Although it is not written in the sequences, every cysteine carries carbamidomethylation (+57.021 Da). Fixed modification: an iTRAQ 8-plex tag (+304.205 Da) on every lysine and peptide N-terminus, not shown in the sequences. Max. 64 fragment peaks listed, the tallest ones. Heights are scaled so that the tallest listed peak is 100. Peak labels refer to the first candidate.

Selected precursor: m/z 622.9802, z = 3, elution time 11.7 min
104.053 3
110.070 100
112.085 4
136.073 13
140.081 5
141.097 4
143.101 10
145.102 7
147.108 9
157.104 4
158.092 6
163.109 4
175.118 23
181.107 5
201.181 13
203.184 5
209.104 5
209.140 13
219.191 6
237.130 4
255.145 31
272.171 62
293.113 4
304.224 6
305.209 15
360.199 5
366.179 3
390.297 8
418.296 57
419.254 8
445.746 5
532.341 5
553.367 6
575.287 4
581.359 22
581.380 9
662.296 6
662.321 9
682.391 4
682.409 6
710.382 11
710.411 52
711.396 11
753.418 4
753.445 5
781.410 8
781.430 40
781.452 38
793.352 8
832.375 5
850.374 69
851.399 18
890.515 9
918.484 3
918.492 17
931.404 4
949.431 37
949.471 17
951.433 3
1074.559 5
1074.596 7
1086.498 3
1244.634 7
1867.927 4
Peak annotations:
175.118: y1
272.171: y2
575.287: y5
662.321: y6
793.352: y7
850.374: y8
949.431: y9
1086.498: y10
418.296: b1
581.359: b2
710.411: b3
781.430: b4
918.492: b5
1074.596: b7
158.092: y1-NH3
255.145: y2-NH3
832.375: y8-H2O
390.297: a1
553.367: a2
682.409: a3
753.445: a4
181.107: int AH-CO
209.104: int AH
293.113: int YE
104.053: imm M
110.070: imm H
112.085: imm R-NH3
136.073: imm Y
Proposed sequence: IYEAHVGMSSSEPR
Confidence in the match: 99%
Chemical formula: C73[13C]7H127N22[15N]O26S
Error: -3.3 ppm
Share of listed intensity explained: 68%
Backbone bonds with an ion: 11 of 13
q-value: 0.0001
Residues the ladder does not order: S10-E12

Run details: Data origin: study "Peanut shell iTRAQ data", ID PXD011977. The sample was sourced from Arachis hypogaea. Sample details: run type: fraction series; material: shell; extract: high-pH reversed-phase peptide fraction; itraq channels: mixed treatment conditions. Digestion: trypsin. Run on TripleTOF 5600.